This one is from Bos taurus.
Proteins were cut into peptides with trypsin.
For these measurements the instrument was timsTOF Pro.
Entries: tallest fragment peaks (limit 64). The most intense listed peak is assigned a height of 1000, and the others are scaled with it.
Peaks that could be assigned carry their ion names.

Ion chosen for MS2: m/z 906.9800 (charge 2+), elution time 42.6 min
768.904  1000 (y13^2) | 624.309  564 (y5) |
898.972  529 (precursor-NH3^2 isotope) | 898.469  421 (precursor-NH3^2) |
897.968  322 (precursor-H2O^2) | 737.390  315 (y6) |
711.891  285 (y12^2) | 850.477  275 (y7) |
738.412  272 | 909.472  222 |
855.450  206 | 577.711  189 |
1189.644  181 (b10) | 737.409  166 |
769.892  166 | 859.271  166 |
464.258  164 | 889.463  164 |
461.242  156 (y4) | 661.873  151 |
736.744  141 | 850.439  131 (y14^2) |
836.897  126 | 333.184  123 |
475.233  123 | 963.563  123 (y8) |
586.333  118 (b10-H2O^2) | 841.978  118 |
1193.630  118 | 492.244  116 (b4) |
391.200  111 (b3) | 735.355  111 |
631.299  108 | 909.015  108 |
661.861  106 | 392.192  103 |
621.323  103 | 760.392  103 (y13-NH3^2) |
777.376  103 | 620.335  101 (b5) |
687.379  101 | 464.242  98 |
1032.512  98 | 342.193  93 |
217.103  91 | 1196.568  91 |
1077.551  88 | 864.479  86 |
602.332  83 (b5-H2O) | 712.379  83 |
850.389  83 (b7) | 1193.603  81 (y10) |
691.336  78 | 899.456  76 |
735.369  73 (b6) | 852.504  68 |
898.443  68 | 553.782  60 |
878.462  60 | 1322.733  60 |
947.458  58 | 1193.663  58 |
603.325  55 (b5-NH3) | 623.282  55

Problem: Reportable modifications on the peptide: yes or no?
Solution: None.

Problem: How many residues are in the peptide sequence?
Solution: 15 residues.

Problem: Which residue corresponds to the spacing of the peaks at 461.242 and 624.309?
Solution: The gap equals 163.067 and corresponds to tyrosine (Y), which has a residue mass of 163.063.

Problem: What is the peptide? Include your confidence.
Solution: LYNTKDDLLLYTNAR, probability 0.99